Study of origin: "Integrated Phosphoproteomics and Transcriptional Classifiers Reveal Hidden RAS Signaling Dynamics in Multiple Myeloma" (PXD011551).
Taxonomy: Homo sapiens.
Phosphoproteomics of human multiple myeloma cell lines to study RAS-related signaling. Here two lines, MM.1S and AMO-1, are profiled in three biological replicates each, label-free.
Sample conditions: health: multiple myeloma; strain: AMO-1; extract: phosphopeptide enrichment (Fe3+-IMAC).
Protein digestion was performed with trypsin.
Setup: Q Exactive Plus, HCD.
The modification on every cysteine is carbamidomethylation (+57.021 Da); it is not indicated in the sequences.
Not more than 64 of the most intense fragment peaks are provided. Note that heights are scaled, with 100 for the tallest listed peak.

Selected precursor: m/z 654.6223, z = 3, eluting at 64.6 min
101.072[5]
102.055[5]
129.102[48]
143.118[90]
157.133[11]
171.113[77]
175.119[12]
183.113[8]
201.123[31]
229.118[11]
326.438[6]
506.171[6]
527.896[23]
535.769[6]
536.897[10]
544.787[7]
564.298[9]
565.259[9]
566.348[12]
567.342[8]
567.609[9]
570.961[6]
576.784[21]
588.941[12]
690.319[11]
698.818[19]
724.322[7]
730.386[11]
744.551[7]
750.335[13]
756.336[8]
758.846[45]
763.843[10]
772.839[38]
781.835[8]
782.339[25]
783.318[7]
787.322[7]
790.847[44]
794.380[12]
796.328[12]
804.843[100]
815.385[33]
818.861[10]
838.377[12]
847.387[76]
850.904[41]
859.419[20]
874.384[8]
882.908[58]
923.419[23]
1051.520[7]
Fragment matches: a2 at 143.12 | b2 at 171.11 | y14-H3PO4++ at 847.39 | y15-H3PO4++ at 882.91 | y1-H2O at 129.10 | y13-H3PO4++ at 790.85 | y7 at 923.42 | y9++ at 576.78 | y11++ at 698.82 | y6 at 794.38 | y6-CH4SO at 730.39 | y11-NH3++ at 690.32 | y4 at 564.30 | y12++ at 756.34 | y9-CH4SO++ at 544.79 | y8 at 1051.52 | imm E at 102.06
Sequences that fit:
  VALS[Phospho]DDETKETENM[Oxidation]RK (confidence 0.99)
Error: +0.1 ppm
Explained intensity: 47%